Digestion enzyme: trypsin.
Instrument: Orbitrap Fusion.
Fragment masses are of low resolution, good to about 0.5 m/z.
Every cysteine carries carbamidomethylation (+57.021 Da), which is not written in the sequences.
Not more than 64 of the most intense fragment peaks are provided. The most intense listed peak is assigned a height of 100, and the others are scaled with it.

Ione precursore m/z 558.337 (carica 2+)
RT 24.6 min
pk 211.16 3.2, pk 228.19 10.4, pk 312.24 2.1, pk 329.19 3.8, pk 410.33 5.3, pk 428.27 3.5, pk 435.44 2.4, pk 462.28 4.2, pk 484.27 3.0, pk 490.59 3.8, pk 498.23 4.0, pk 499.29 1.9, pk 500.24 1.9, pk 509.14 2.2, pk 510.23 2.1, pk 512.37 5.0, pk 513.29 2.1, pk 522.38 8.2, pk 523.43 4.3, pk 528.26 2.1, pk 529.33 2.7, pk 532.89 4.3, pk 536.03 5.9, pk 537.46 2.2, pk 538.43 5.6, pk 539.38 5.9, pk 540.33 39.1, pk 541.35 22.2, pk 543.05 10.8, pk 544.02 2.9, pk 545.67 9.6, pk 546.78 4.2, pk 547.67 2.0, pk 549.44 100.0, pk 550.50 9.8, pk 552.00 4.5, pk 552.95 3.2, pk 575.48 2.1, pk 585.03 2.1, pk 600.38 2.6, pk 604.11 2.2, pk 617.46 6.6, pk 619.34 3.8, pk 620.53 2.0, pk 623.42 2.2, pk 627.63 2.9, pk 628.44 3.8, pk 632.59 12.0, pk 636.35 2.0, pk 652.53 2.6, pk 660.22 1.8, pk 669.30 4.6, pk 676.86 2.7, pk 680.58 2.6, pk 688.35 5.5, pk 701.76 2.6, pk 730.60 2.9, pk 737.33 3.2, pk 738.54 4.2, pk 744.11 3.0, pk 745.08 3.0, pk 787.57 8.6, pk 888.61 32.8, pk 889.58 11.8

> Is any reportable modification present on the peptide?
None to report.

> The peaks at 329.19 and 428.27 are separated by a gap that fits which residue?
The peaks are 99.08 apart, matching valine (V) with residue mass 99.07.

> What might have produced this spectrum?
VQTVILDVTK (99%)

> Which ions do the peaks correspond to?
549.44 -> precursor-H2O++, 888.61 -> y8+, 889.58 -> y8+ isotope, 228.19 -> b2+, 787.57 -> y7+, 410.33 -> b4-H2O+, 462.28 -> y4+, 329.19 -> b3+, 428.27 -> b4+, 211.16 -> b2-NH3+, 312.24 -> b3-NH3+, 636.35 -> b6-H2O+